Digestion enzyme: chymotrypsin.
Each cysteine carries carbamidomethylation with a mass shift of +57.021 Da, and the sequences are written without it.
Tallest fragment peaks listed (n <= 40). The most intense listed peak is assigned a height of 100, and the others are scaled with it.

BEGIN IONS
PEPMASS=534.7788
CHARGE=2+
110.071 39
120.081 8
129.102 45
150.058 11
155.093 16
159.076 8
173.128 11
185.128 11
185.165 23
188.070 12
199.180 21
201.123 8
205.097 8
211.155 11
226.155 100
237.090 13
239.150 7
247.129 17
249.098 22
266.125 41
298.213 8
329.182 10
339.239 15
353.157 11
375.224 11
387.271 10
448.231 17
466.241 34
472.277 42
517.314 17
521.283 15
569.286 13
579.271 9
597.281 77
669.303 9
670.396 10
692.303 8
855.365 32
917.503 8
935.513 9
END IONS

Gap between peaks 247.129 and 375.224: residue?
The gap is 128.095, which matches lysine (K), residue mass 128.095.

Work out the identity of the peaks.
226.155,int(PK)
597.281,b5
472.277,y4
266.125,b2
110.071,immonium H
466.241,b4
249.098,b2-NH3
247.129,y2
448.231,b4-H2O
339.239,int(PKL)
569.286,a5
173.128,int(SL-CO)
353.157,b3
375.224,y3
329.182,int(QSL)
579.271,b5-H2O
935.513,b8
201.123,int(SL)
917.503,b8-H2O

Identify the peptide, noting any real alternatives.
#1 HQSLMPKLD | 99%